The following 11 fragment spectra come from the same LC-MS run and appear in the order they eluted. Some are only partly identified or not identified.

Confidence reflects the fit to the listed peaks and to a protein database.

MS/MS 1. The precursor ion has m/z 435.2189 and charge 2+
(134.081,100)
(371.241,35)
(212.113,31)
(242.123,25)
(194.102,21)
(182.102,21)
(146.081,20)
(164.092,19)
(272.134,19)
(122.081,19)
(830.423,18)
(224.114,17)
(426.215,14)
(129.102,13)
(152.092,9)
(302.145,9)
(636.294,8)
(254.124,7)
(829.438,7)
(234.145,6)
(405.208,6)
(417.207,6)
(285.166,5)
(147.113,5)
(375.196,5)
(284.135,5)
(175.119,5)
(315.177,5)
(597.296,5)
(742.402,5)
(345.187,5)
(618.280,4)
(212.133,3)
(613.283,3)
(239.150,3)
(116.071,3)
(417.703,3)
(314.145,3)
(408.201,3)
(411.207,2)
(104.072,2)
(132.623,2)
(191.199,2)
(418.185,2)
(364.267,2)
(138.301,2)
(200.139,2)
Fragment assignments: nothing assigned
Peptide matches: not identified

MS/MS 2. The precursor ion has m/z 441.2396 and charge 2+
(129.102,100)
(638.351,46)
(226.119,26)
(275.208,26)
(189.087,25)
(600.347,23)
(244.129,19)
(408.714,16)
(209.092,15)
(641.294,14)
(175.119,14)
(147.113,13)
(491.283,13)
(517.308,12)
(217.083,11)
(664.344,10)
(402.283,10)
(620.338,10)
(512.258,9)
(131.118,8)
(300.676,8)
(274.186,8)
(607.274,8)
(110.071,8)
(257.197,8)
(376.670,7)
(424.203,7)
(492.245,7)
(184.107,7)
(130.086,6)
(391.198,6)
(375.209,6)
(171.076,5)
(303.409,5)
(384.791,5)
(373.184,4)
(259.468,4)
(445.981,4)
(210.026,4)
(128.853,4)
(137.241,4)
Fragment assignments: 147.113 (y1), 275.208 (y2), 491.283 (y4), 638.351 (y5), 244.129 (b2), 391.198 (b3), 492.245 (b4), 607.274 (b5), 129.102 (y1-H2O), 130.086 (y1-NH3), 257.197 (y2-H2O), 620.338 (y5-H2O), 375.209 (y6-NH3++), 226.119 (b2-H2O), 373.184 (b3-H2O)
Peptide matches:
  DKFTDKK	medium

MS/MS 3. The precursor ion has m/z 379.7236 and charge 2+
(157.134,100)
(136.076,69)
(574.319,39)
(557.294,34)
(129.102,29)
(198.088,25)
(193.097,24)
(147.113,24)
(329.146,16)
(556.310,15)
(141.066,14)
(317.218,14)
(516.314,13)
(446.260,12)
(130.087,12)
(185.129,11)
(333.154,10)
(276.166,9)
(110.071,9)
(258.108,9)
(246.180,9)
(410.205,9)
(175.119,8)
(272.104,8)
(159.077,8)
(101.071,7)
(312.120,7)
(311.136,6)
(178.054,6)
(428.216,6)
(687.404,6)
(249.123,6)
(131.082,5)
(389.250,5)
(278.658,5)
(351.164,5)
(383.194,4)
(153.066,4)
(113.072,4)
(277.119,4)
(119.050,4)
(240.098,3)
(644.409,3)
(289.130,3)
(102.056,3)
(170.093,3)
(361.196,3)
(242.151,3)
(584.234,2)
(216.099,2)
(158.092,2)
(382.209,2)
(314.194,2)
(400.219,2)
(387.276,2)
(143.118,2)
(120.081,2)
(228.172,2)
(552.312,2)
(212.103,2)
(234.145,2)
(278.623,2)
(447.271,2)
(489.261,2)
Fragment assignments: 147.113 (y1), 246.180 (y2), 317.218 (y3), 446.260 (y4), 574.319 (y5), 687.404 (y6), 185.129 (b2), 129.102 (y1-H2O), 130.087 (y1-NH3), 228.172 (y2-H2O), 556.310 (y5-H2O), 557.294 (y5-NH3), 278.658 (y5-H2O++), 157.134 (a2), 240.098 (internal QE-H2O), 242.151 (internal IQ), 258.108 (internal QE), 311.136 (internal QEA-H2O), 329.146 (internal QEA), 428.216 (internal QEAV), 101.071 (Imm-Q), 102.056 (Imm-E)
Peptide matches:
  AIQEAVK	high

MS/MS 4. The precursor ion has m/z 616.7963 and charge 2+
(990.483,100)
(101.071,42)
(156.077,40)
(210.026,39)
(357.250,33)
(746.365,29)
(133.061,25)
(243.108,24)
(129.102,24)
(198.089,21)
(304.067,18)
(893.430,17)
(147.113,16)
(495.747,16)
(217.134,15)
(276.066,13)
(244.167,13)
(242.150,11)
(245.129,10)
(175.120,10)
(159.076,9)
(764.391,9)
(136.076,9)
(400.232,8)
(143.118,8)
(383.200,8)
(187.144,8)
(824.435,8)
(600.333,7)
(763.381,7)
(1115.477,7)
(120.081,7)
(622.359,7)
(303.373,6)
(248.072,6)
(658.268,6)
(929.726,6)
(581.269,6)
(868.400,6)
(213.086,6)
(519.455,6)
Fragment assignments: nothing assigned
Peptide matches: unknown

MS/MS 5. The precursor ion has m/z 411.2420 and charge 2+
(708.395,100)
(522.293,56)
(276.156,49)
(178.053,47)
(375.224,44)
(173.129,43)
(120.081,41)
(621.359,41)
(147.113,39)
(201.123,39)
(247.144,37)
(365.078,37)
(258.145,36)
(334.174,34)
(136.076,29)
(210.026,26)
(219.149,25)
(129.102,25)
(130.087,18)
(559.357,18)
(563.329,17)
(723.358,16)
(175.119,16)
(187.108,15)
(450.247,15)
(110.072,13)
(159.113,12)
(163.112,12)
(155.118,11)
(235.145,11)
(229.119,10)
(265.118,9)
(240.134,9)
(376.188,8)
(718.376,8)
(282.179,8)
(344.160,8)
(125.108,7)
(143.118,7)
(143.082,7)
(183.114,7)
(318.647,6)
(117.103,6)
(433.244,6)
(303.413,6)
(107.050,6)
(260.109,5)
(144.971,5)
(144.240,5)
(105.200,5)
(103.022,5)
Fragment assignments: 147.113 (y1), 276.156 (y2), 375.224 (y3), 522.293 (y4), 621.359 (y5), 708.395 (y6), 201.123 (b2), 129.102 (y1-H2O), 130.087 (y1-NH3), 258.145 (y2-H2O), 183.114 (b2-H2O), 282.179 (b3-H2O), 173.129 (a2), 159.113 (internal SV-CO), 187.108 (internal SV), 219.149 (internal VF-CO), 229.119 (internal VE), 247.144 (internal VF), 334.174 (internal SVF), 376.188 (internal FVE), 433.244 (internal SVFV), 120.081 (Imm-F)
Peptide matches:
  LSVFVEK	high

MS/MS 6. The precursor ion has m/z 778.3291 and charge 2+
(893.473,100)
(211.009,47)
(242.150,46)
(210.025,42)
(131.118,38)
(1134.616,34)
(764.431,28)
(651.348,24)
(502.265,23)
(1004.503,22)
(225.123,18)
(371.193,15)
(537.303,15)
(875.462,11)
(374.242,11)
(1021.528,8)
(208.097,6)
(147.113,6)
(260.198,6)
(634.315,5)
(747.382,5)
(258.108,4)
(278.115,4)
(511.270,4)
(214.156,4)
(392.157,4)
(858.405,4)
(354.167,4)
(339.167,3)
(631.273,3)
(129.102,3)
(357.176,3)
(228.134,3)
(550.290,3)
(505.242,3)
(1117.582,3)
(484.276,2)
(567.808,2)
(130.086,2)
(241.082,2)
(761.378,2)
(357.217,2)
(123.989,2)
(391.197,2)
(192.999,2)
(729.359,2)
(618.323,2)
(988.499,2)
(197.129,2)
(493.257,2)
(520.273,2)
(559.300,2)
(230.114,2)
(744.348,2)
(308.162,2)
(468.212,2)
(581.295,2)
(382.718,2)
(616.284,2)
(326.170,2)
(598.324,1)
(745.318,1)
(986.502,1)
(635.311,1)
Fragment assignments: nothing assigned
Peptide matches: unidentified

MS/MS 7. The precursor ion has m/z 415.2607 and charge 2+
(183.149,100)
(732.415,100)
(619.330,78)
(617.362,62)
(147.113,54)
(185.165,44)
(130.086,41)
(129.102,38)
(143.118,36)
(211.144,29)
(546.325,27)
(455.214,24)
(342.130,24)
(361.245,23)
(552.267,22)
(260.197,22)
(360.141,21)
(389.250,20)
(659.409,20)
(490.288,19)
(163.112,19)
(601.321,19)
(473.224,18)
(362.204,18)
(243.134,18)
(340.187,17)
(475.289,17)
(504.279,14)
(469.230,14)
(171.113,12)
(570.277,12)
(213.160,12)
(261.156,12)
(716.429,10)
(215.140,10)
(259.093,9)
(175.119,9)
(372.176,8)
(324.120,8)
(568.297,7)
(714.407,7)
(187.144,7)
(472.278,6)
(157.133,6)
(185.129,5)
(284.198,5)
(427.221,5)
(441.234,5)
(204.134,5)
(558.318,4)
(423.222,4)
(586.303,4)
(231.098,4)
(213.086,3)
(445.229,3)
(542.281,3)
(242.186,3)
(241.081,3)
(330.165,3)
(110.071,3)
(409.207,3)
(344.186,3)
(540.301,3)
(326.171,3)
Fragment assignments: 147.113 (y1), 204.134 (y2), 261.156 (y3), 362.204 (y4), 475.289 (y5), 546.325 (y6), 659.409 (y7), 171.113 (b2), 284.198 (b3), 129.102 (y1-H2O), 130.086 (y1-NH3), 143.118 (a2)
Peptide matches:
  GLLALTGGK	fairly high

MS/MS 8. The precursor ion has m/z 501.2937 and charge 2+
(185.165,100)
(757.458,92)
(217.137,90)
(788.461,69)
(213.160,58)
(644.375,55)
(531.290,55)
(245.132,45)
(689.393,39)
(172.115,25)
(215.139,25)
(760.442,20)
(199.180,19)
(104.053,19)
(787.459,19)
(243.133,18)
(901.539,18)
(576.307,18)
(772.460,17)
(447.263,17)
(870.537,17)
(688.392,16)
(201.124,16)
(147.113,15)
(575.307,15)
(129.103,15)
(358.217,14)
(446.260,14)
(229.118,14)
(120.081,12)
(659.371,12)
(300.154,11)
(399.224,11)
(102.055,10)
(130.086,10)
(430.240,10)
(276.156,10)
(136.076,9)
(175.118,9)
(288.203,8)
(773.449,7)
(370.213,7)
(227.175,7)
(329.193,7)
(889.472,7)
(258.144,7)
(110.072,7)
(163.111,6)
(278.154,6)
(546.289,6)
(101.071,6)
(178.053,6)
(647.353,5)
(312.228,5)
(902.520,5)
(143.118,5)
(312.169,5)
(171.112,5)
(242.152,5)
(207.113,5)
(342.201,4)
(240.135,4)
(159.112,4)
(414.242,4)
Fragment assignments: 175.118 (y1), 329.193 (y3), 430.240 (y4), 531.290 (y5), 644.375 (y6), 757.458 (y7), 870.537 (y8), 245.132 (b2), 358.217 (b3), 312.169 (y3-NH3), 207.113 (y4-NH3++), 217.137 (a2), 104.053 (Imm-M)
Peptide matches:
  MLLLTTGPR	high
Apparently also in the isolation window: VLVLEGIEK/2 at m/z 500.31, with 147.113 (y1), 213.160 (b2), 276.156 (y2), 312.228 (b3), 446.260 (y4), 575.307 (y5), 688.392 (y6), 787.459 (y7)

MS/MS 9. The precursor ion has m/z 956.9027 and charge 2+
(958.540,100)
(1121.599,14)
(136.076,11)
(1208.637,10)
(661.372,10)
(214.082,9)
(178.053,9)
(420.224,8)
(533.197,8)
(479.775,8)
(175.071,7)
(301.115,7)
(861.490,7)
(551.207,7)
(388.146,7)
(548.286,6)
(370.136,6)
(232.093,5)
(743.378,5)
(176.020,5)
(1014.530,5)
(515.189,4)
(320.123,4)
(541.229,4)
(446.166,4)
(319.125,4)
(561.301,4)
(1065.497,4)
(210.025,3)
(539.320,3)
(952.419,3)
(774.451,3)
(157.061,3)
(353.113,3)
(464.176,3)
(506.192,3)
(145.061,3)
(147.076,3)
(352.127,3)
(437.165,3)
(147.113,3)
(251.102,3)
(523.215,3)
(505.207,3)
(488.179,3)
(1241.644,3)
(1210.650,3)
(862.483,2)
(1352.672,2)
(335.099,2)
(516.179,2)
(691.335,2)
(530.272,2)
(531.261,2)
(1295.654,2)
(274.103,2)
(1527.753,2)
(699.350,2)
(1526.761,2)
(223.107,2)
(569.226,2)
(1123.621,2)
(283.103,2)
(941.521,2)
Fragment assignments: nothing assigned
Peptide matches: no reliable match

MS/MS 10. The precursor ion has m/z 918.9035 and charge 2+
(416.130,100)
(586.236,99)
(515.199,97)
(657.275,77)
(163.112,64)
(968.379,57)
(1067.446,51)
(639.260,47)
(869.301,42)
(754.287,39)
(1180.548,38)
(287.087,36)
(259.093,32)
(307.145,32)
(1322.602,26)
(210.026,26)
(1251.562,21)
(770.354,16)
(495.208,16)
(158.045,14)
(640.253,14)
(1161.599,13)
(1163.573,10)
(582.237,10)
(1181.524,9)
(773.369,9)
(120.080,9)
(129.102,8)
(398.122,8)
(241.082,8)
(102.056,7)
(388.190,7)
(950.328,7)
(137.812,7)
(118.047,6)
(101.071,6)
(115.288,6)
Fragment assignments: nothing assigned
Peptide matches: not identified

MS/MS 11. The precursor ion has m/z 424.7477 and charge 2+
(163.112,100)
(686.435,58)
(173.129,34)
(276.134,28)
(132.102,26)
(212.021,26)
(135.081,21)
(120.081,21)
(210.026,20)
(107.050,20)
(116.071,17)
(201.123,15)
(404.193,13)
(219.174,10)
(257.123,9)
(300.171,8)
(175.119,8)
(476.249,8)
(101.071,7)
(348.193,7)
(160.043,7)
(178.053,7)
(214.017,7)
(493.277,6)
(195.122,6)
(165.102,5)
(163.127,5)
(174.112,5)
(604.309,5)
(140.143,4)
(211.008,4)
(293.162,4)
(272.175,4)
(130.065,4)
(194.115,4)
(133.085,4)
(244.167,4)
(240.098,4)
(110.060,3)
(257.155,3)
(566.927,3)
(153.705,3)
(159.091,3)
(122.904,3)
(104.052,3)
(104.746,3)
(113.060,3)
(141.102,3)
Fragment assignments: nothing assigned
Peptide matches: unidentified

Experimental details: The sample was digested using trypsin. Mass spectrometer: Q Exactive. Fragmentation method: HCD.